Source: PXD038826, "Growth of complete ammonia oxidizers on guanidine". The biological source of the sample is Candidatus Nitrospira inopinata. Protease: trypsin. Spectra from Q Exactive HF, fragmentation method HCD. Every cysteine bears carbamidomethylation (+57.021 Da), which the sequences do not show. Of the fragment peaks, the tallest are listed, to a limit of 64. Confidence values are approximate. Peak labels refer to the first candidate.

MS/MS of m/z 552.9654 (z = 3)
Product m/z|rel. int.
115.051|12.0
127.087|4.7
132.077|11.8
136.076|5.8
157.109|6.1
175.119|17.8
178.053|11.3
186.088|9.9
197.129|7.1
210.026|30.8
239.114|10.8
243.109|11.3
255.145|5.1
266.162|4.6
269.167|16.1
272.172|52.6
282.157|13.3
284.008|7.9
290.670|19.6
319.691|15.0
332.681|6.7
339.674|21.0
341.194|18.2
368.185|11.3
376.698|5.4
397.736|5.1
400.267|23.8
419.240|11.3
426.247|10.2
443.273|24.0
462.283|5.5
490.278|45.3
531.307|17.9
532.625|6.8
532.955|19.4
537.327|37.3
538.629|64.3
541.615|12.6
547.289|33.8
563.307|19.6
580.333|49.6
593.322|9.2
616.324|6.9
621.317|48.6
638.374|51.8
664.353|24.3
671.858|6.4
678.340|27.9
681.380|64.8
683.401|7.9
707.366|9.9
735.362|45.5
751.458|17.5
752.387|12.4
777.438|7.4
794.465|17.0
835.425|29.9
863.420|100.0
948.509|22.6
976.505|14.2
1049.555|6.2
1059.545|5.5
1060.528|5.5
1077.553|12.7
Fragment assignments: {"b8": 863.420, "y5": 681.380, "y2": 272.172, "y4": 580.333, "b5": 621.317, "b7": 735.362, "b4": 490.278, "precursor-NH3+++": 547.289, "a8": 835.425, "b6": 678.340, "y5-NH3": 664.353, "y3": 443.273, "a9": 948.509, "b6++": 339.674, "y4++": 290.670, "y4-NH3": 563.307, "y5++": 341.194, "y1": 175.119, "y6": 794.465, "b9": 976.505, "y4-NH3++": 282.157, "b10": 1077.553, "internal GG": 115.051, "internal GGQ": 243.109, "b3": 419.240, "b7++": 368.185, "internal TH": 239.114, "y3-NH3": 426.247, "a7": 707.366, "internal GQ": 186.088, "a5": 593.322, "y6-NH3": 777.438, "y5-NH3++": 332.681, "a10": 1049.555, "y1-H2O": 157.109, "immonium Y": 136.076, "b10-NH3": 1060.528, "a4": 462.283, "b10-H2O": 1059.545, "y2-NH3": 255.145, "y6++": 397.736}
Proposed peptide: RYVAMGGQITHK[Carbamyl]PR, 0.90
Modified residues: carbamylation on K12
Calculated monoisotopic mass: 1655.8678 Da
Precursor error: +3.9 ppm
Intensity explained: 69%
Bonds covered: 11 of 13
Taxon: Candidatus Nitrospira
Residues whose order the peaks leave open: R1-V3